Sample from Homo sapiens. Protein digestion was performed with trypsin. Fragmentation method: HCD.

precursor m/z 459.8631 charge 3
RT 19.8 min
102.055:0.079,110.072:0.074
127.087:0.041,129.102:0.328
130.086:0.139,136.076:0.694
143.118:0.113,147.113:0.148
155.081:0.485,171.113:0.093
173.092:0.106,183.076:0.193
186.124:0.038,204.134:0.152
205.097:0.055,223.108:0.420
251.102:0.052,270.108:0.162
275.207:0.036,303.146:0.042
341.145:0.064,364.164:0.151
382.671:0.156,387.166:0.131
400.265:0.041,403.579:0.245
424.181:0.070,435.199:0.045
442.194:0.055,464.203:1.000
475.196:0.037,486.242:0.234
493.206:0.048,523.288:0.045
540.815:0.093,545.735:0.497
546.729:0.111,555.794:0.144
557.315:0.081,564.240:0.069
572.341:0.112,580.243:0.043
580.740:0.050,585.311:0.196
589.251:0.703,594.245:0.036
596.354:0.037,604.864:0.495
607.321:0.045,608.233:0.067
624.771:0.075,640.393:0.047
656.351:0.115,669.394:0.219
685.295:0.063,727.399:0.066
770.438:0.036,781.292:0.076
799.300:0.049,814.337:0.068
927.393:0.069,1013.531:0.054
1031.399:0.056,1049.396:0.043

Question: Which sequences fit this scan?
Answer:
- EASYYRDEC[+57.0215]GK - 99%

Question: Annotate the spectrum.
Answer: 147.113 y1, 204.134 y2, 364.164 y3, 493.206 y4, 608.233 y5, 382.671 y6^2+, 927.393 y7, 464.203 y7^2+, 545.735 y8^2+, 589.251 y9^2+, 624.771 y10^2+, 129.102 y1-H2O, 130.086 y1-NH3, 186.124 y2-H2O, 475.196 y4-H2O, 580.243 y9-H2O^2+, 580.740 y9-NH3^2+, 183.076 b2-H2O, 270.108 b3-H2O, 102.055 a1, 173.092 a2, 223.108 int(SY-CO), 251.102 int(SY), 435.199 int(YRD), 564.240 int(YRDE), 136.076 imm. Y
Likely also present: RQSNVAAPGDATPPAEKK [z=4] - 275.207 y2, 486.242 b4, 572.341 y5, 585.311 b5, 656.351 b6, 669.394 y6, 770.438 y7, 1013.531 y10